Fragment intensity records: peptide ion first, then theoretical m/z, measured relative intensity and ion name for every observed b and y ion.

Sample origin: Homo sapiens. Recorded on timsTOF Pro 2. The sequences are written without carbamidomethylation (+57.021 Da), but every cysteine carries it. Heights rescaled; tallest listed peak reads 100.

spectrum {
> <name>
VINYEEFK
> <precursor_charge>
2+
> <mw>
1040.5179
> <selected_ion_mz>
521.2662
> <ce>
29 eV
m/z,INTENSITY,label
294.181,23,y2
327.203,42,b3
423.224,27,y3
490.266,6,b4
552.266,9,y4
619.309,4,b5
715.330,44,y5
829.373,100,y6
895.420,38,b7
942.457,43,y7
}

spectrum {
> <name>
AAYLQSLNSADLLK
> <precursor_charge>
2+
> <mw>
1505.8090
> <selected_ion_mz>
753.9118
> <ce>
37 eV
m/z,INTENSITY,label
260.197,16,y2
306.145,43,b3
373.281,20,y3
419.229,16,b4
488.308,10,y4
547.287,16,b5
559.345,25,y5
634.320,11,b6
646.377,36,y6
747.404,10,b7
760.420,44,y7
861.446,9,b8
873.504,34,y8
948.479,14,b9
960.536,100,y9
1019.516,10,b10
1088.595,40,y10
1134.543,5,b11
1201.679,17,y11
1247.627,14,b12
1364.742,11,y12
}

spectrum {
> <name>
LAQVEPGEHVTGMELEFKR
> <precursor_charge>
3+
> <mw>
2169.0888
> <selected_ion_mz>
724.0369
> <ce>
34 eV
m/z,INTENSITY,label
313.187,49,b3
412.255,23,b4
450.282,20,y3
481.241,12,b9^2
530.775,22,b10^2
541.298,24,b5
579.325,4,y4
673.848,36,y11^2
692.409,9,y5
815.406,100,y14^2
821.452,25,y6
879.928,50,y15^2
929.462,50,y16^2
993.491,23,y17^2
1009.514,8,y8
1029.010,23,y18^2
1110.561,11,y9
1161.590,12,b11
1209.630,32,y10
}

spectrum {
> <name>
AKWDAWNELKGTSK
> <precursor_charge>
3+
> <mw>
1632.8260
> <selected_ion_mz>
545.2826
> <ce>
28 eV
m/z,INTENSITY,label
335.193,12,y3
386.219,18,b3
392.214,22,y4
438.743,11,y8^2
501.227,11,b8^2
501.246,9,b4
520.309,18,y5
531.783,10,y9^2
567.301,12,y10^2
572.283,9,b5
624.815,25,y11^2
633.393,22,y6
700.852,13,b12^2
717.854,100,y12^2
744.367,11,b13^2
758.362,9,b6
762.436,27,y7
781.902,13,y13^2
872.405,11,b7
876.479,10,y8
1001.448,7,b8
1062.558,2,y9
1114.532,2,b9
1248.622,4,y11
}